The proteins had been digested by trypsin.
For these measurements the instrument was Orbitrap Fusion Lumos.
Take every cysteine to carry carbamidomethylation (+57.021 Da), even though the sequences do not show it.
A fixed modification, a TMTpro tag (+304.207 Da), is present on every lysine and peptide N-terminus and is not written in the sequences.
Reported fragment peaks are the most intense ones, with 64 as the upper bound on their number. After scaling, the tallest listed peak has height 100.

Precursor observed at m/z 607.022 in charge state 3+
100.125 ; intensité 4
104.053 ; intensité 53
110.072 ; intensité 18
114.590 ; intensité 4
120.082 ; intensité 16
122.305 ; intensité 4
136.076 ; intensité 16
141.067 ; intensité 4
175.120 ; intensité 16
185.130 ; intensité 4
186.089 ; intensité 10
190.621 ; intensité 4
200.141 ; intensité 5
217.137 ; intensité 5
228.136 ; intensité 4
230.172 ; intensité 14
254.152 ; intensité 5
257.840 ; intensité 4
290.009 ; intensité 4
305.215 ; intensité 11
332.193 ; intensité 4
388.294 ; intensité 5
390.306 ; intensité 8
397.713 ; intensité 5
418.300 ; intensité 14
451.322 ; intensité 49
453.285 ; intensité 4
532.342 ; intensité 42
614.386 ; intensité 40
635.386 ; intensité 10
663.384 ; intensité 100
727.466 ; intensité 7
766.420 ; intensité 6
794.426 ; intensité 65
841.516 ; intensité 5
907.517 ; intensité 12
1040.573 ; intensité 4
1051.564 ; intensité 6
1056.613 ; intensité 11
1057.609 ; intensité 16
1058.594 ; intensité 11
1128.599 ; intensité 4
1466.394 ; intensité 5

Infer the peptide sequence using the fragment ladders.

Precursor record: m/z 607.022 | charge 3+ | neutral mass 1818.044 Da.

Series: y; read from: C-terminus; start: water plus a proton (19.018):
y1 451.322: +432.304 = K(+304.21)
y2 614.386: +163.064 = Y
y3 727.466: +113.080 = L/I
y4 841.516: +114.050 = N
From the last y ion to the whole peptide (MH+): 977.54 = a gap (residues unknown)

Here is the b series, read from the N-terminus and starting from a proton (1.007):
b1 418.300: +417.293 = L/I with the terminal +304.21
b2 532.342: +114.042 = N
b3 663.384: +131.042 = M
b4 794.426: +131.042 = M
b5 907.517: +113.091 = L/I

From b 907.517, y 841.516 and the neutral mass: 71.03 = A

The peptide assignment is INMMLANLYK, for which the calculated mass is 1818.039 Da. Caveat: nothing in these steps tells L from I.

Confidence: very high, 99%
Explained peaks: 104.053 -> imm M | 136.076 -> imm Y | 185.130 -> LA internal | 186.089 -> AN internal | 200.141 -> NL-28 internal | 228.136 -> NL internal | 305.215 -> intact tag | 390.306 -> a1 | 418.300 -> b1 | 451.322 -> y1 | 532.342 -> b2 | 614.386 -> y2 | 635.386 -> a3 | 663.384 -> b3 | 727.466 -> y3 | 794.426 -> b4 | 841.516 -> y4 | 907.517 -> b5